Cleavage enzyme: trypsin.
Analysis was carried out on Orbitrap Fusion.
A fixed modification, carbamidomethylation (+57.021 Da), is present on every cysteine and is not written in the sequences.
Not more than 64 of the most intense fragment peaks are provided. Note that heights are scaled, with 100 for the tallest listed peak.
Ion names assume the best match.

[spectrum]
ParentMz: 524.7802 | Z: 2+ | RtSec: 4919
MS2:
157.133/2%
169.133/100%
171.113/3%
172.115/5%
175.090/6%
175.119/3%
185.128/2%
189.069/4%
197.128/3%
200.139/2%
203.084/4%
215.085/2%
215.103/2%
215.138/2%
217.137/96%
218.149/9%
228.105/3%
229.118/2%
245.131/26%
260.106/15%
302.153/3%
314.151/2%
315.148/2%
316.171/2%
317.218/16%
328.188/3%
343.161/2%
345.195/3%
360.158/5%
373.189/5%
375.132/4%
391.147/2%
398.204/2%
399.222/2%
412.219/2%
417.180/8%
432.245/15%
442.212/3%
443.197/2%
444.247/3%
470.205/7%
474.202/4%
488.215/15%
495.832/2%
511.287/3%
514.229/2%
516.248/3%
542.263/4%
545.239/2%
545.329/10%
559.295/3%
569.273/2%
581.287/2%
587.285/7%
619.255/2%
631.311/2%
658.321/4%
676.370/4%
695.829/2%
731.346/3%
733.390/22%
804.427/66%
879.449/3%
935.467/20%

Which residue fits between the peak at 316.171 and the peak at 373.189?
For a gap of 57.018, the match is glycine (G), with residue mass 57.021.

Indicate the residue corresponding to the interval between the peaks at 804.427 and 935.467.
The spacing of 131.040 matches methionine (M), whose residue mass is 131.040.

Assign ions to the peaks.
218.149: y2 +AK
317.218: y3 +V
432.245: y4 +D
545.329: y5 +L
676.370: y6 +M
733.390: y7 +G
804.427: y8 +A
935.467: y9 +M
245.131: b2 +IM
316.171: b3 +A
373.189: b4 +G
200.139: y2-H2O
217.137: a2
345.195: a4
171.113: internal VA
175.090: internal MA-CO
189.069: internal GM
203.084: internal MA
215.103: internal DV
229.118: internal LD
260.106: internal MAG
302.153: internal GML
328.188: internal LDV
360.158: internal MLD
391.147: internal MAGM
399.222: internal LDVA
417.180: internal GMLD

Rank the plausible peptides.
IMAGMLDVAK (almost certain, 99%)